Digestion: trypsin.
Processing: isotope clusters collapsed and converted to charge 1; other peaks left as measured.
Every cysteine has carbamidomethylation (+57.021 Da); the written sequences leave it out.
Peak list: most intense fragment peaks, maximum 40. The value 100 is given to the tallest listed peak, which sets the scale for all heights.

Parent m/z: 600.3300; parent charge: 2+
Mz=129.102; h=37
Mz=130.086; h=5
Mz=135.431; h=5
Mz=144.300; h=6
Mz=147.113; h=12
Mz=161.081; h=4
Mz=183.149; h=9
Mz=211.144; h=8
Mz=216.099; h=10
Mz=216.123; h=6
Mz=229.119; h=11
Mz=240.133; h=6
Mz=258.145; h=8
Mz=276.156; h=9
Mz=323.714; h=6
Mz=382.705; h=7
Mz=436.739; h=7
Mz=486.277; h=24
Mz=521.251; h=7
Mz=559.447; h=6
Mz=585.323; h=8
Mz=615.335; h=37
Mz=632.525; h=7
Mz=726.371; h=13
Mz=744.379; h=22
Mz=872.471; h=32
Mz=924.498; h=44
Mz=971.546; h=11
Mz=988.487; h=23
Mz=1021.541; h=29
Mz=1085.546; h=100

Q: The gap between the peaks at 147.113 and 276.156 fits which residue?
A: The two peaks differ by 129.043; this matches glutamate (E), residue mass 129.043.

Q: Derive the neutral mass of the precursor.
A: 1198.645 Da. Working: subtract the proton mass 1.00728 from the m/z, then multiply by 2.

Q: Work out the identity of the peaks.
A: y1 147.11 | y2 276.16 | y5 615.34 | y6 744.38 | y7 872.47 | y7 2+ 436.74 | y8 971.55 | y8 2+ 486.28 | b2 229.12 | b5 585.32 | b8 924.50 | y1-H2O 129.10 | y1-NH3 130.09 | y2-H2O 258.15 | y6-H2O 726.37 | int(PI-CO) 183.15 | int(PI) 211.14

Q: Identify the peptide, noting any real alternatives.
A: LDVKEPIEEK, probability 0.99

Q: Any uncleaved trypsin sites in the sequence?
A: 1; cleavage was missed after K4.

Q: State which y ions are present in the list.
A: y1, y2, y5, y6, y7 and y8.